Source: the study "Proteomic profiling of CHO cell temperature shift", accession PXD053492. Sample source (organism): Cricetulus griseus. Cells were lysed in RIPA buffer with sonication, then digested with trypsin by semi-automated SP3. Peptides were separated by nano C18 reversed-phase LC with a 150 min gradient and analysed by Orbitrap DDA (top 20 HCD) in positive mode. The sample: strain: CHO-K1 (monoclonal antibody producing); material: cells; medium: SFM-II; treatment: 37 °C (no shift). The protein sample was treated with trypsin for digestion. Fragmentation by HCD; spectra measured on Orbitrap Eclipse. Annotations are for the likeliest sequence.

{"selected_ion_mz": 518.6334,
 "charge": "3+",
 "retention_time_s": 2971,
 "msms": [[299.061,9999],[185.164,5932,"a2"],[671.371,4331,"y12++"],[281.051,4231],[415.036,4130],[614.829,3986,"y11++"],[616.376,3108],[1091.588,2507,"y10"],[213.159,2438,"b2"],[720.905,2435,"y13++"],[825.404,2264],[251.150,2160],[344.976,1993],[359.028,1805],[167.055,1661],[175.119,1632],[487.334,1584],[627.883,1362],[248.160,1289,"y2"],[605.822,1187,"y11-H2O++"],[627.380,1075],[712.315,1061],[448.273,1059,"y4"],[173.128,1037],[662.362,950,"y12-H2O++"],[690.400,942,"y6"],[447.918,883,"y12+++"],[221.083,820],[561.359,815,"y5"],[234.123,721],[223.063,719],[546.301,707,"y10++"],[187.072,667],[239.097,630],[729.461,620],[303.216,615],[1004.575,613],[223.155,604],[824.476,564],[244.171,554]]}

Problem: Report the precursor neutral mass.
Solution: The expression (m/z − 1.00728) × 3 evaluates to 1552.878 Da.

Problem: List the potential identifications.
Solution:
1. IVLHSADKELSLTK (near certain)